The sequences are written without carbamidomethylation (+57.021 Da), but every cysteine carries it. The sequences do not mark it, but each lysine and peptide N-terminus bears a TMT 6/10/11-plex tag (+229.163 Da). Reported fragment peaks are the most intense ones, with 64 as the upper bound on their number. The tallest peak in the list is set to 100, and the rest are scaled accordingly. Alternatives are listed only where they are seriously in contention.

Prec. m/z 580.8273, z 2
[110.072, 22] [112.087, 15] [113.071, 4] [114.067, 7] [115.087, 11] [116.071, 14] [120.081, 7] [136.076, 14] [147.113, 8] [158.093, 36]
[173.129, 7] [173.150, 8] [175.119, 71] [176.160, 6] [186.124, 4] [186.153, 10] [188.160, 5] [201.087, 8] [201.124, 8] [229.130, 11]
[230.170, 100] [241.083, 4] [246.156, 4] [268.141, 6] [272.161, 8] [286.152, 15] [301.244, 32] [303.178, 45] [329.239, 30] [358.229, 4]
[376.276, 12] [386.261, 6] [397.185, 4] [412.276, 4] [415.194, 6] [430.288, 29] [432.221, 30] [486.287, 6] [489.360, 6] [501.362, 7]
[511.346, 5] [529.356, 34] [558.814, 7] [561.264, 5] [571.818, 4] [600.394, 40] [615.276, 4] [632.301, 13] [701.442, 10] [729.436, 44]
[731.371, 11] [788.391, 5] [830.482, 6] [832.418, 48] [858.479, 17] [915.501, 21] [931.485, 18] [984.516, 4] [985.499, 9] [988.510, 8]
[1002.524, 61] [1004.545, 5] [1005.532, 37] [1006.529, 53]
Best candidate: VTVAEEGAR
Conf.: almost certain, 99%
Lower-ranked matches: none
Modified residues: only the fixed ones
Precursor error: +0.0 ppm
Intensity explained: 66%
Bond coverage: 8 of 8
Source protein: Phosphate carrier protein, mitochondrial (Mpcp2, Q9XZE4)
Location: 106-114
Fragment ions: [(112.087, "imm R-NH3"), (158.093, "y1-NH3+"), (173.129, "internal TV-CO"), (175.119, "y1+"), (201.087, "internal AE"), (201.124, "internal TV"), (229.130, "y2-NH3+"), (230.170, "tag ion"), (246.156, "y2+"), (272.161, "internal TVA"), (286.152, "y3-NH3+"), (301.244, "a1+"), (303.178, "y3+"), (329.239, "b1+"), (412.276, "b2-H2O+"), (415.194, "y4-NH3+"), (430.288, "b2+"), (432.221, "y4+"), (501.362, "a3+"), (511.346, "b3-H2O+"), (529.356, "b3+"), (561.264, "y5+"), (571.818, "prec-H2O++"), (600.394, "b4+"), (615.276, "y6-NH3+"), (632.301, "y6+"), (701.442, "a5+"), (729.436, "b5+"), (731.371, "y7+"), (830.482, "a6+"), (832.418, "y8+"), (858.479, "b6+"), (915.501, "b7+")]

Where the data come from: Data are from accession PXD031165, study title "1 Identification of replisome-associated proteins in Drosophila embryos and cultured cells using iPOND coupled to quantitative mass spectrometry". Organism of origin: Drosophila melanogaster. The proteins were cleaved with trypsin. Which fragmentation method? HCD.